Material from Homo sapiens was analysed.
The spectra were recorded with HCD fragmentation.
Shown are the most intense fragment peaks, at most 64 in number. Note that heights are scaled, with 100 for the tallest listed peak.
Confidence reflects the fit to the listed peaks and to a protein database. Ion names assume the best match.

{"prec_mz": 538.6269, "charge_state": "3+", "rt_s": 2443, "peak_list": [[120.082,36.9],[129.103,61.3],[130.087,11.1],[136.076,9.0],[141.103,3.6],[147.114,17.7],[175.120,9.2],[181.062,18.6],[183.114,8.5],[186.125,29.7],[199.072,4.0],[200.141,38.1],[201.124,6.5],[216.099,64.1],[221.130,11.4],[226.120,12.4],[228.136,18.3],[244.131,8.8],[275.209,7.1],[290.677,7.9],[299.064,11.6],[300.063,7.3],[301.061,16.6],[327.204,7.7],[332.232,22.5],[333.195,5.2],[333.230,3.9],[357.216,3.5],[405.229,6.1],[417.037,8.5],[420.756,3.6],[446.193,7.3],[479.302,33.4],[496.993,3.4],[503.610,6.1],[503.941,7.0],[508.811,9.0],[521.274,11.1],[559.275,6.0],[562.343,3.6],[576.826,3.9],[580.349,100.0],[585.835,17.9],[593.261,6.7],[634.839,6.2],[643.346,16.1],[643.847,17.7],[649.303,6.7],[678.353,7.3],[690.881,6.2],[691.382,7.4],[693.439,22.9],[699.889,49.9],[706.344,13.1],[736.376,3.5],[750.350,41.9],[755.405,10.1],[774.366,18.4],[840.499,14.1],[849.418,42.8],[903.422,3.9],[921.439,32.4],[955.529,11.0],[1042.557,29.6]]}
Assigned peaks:
Imm-F	120.082
y1-H2O	129.103
y1-NH3	130.087
y1	147.114
internal-GK	186.125
b2-NH3	199.072
b2	216.099
internal-DK	244.131
y2	275.209
y5^2	290.677
y3	332.232
internal-FGK	333.195
internal-IDK	357.216
y7^2	420.756
internal-DKSD	446.193
y4	479.302
b10-H2O^2	559.275
y5-H2O	562.343
y10-H2O^2	576.826
y5	580.349
y10^2	585.835
y11-NH3^2	634.839
y11^2	643.346
y11^2 13C	643.847
y12-H2O^2	690.881
y12-NH3^2	691.382
y6	693.439
y12^2	699.889
y13-NH3^2	755.405
b7	774.366
y7	840.499
b8-H2O	903.422
b8	921.439
y8	955.529
y9	1042.557
Peptide: SQIDKSDFITFGKK, probability 99%
Modifications: none
Molecular formula: C73H116N18O23
Monoisotopic mass: 1612.8461 Da
Mass error: +7.9 ppm
Explained intensity: 66%
Neutral mass: 1612.859 Da